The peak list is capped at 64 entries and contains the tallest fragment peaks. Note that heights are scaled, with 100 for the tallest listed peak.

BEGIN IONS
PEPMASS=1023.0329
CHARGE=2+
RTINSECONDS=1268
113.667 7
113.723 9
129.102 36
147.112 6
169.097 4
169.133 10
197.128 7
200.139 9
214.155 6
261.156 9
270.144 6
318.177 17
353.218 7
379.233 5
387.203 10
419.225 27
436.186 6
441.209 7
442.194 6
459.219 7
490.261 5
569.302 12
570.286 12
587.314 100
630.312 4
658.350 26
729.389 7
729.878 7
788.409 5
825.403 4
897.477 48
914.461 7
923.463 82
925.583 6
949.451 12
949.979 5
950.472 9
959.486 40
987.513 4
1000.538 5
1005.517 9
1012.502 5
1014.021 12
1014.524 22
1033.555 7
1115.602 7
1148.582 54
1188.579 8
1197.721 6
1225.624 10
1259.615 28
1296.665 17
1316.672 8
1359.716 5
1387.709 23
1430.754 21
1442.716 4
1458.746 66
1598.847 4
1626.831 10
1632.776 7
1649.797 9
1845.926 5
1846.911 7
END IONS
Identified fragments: y1-H2O (129.102), y1 (147.112), PA internal (169.097), PV-CO internal (169.133), PV internal (197.128), b2 (200.139), y2 (261.156), PAT internal (270.144), y3 (318.177), b4-NH3 (379.233), PVW(kyn) internal (387.203), y4 (419.225), PATGN internal (441.209), y5 (490.261), b5-NH3 (569.302), y6-NH3 (570.286), y6 (587.314), y7 (658.350), y8 (729.389), b14++ (729.878), y16++ (825.403), y10 (897.477), y18-H2O++ (914.461), y18++ (923.463), b19++ (949.979), y19++ (987.513), y11 (1012.502), p-H2O++ (1014.021), p-NH3++ (1014.524), b9 (1033.555), b10 (1148.582), y13 (1225.624), y14 (1296.665), b12 (1316.672), a13 (1359.716), b13 (1387.709), a14 (1430.754), b14 (1458.746), a16 (1598.847), b16 (1626.831), y16-NH3 (1632.776), y16 (1649.797), y18 (1845.926)
Suggested sequence: AKPVW(kyn)YAGRDPAAAPATGNK
Match probability: 90%
Precursor mass error: +1.1 ppm; Backbone bonds with an ion: 15 of 19; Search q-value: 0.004; Protein match: 2-oxoglutarate dehydrogenase complex component E1 (OGDH, Q02218); Location: 980-999; Taxon: Homo sapiens

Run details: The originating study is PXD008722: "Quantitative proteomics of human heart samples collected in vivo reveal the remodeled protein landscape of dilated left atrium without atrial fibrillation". The sample derives from Homo sapiens. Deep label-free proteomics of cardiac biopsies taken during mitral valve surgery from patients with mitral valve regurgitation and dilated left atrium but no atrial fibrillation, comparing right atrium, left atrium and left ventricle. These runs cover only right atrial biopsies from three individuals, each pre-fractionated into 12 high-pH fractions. Sample conditions: material: right atrium biopsy; clinical group: mitral valve regurgitation; fraction: 9. Enzymatic digestion was performed using trypsin. MS instrument: Q Exactive | fragmentation: HCD.